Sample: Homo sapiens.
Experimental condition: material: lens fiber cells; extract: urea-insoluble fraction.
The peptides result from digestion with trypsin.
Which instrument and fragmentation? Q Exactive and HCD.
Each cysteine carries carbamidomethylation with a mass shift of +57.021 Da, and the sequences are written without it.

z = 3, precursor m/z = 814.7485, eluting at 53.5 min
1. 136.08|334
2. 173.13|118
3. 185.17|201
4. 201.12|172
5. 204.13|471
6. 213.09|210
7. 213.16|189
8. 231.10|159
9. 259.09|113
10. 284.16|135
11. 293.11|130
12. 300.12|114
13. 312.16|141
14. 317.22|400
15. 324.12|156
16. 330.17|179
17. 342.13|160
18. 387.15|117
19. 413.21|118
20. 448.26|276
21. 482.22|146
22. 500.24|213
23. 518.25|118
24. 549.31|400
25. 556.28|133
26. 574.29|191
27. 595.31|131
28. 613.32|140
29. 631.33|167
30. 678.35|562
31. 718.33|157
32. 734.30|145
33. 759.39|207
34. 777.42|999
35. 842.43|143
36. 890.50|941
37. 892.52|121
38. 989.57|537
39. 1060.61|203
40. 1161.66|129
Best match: ISTESIQTYEETAVIVETMIGK, probability 99%
Modifications: none
Elemental formula: C106H176N24O39S
Calculated mass: 2441.2247 Da
Precursor error: -0.4 ppm
Bond coverage: 14 of 21
Protein's organism: Homo sapiens
Observed mass: 2441.224 Da
Peak assignments: 136.08 immonium Y, 173.13 a2, 185.17 internal VI-CO, 201.12 b2, 204.13 y2, 213.09 internal TE-H2O, 213.16 internal VI, 231.10 internal TE, 259.09 internal EE, 284.16 b3-H2O, 293.11 internal YE, 312.16 internal ESI-H2O, 317.22 y3, 330.17 internal ESI, 413.21 b4-H2O, 448.26 y4, 500.24 b5-H2O, 518.25 b5, 549.31 y5, 613.32 b6-H2O, 631.33 b6, 678.35 y6, 759.39 b7, 777.42 y7, 842.43 y15^2, 890.50 y8, 989.57 y9, 1060.61 y10, 1161.66 y11